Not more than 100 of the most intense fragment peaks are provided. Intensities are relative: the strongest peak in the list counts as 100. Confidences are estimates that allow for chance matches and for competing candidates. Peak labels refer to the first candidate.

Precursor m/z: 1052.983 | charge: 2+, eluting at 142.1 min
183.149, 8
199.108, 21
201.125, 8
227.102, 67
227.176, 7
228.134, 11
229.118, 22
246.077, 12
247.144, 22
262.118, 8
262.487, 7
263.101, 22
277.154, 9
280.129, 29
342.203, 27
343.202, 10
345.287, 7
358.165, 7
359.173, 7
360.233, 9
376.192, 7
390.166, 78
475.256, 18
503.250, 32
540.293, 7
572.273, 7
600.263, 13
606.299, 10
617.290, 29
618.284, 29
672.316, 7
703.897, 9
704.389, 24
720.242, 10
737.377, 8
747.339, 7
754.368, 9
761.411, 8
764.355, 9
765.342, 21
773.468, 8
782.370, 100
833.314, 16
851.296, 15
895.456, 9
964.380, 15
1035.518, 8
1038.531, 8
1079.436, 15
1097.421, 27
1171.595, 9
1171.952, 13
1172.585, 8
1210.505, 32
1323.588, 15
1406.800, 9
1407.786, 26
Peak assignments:
280.13: y2
782.37: y6
895.46: y7
247.14: b2
360.23: b3
606.30: b5
1097.42: b9
1210.51: b10
1323.59: b11
262.12: y2-H2O
263.10: y2-NH3
376.19: y3-NH3
764.36: y6-H2O
765.34: y6-NH3
1079.44: b9-H2O
390.17: PEY internal
503.25: IPEY internal
617.29: PEYLN internal
Putative IDs:
  VFIMDSC(cam)DELIPEYLNF (confidence 90%)
Elemental formula: C96H141N19O30S2
Calculated monoisotopic mass: 2103.9533 Da
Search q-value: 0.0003

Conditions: The sample analysed here came from Cricetulus griseus. Recorded for this sample: strain: CHO-K1 (monoclonal antibody producing); material: cells; medium: SFM-II; treatment: 37 °C (no shift). Digestion enzyme: trypsin. The instrument was Orbitrap Eclipse, and the fragmentation method was HCD.